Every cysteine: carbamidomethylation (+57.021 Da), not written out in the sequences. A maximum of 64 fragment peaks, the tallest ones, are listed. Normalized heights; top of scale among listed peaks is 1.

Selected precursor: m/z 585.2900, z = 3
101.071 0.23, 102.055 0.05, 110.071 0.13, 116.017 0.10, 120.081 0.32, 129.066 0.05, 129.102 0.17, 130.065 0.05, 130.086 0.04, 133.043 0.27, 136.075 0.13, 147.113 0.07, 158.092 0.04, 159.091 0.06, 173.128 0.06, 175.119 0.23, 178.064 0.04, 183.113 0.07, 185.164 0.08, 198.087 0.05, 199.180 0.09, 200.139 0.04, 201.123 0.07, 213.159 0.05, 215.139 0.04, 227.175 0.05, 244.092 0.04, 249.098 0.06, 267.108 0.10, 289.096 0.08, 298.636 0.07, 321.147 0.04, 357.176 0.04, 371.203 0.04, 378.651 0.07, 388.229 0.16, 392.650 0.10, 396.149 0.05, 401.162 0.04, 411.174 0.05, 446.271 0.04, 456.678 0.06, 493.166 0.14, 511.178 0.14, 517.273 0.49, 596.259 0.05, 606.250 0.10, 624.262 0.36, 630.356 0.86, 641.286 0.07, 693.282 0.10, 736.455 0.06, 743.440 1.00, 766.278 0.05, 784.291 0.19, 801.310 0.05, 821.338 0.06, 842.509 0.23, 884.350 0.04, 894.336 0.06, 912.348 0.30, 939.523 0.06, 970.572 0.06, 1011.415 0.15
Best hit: EHEDLCQVLLENVR
Estimated confidence: 0.99
PTMs: only the fixed ones; Calculated mass: 1752.8465 Da; Share of listed intensity explained: 74%; Taxon: Homo sapiens; Observed mass: 1752.848 Da; Residues whose order the peaks leave open: E1-H2, N12-V13
Assignments:
ion	m/z
y6	743.44
y5	630.36
y4	517.27
b5	624.26
b7	912.35
imm(C(cam))	133.04
imm(Q)	101.07
y1	175.12
y7	842.51
b6	784.29
y3	388.23
b8	1011.42
b4	511.18
b4-H2O	493.17
imm(H)	110.07
b5-H2O	606.25
b6++	392.65
b2	267.11
internal LL-CO	199.18
internal VL-CO	185.16
internal CQ	289.10
b7-H2O	894.34
b2-H2O	249.10
b7++	456.68
y8	970.57
a1	102.06
b3	396.15
internal VL	213.16
b6-H2O	766.28
internal LL	227.18
internal LEN	357.18
internal EN	244.09
y3-NH3	371.20
y1-NH3	158.09
a7	884.35

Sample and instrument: The sample comes from Homo sapiens. Conditions of this sample: material: ejaculated spermatozoa. Protease for the digest: trypsin. Fragmentation was carried out by HCD.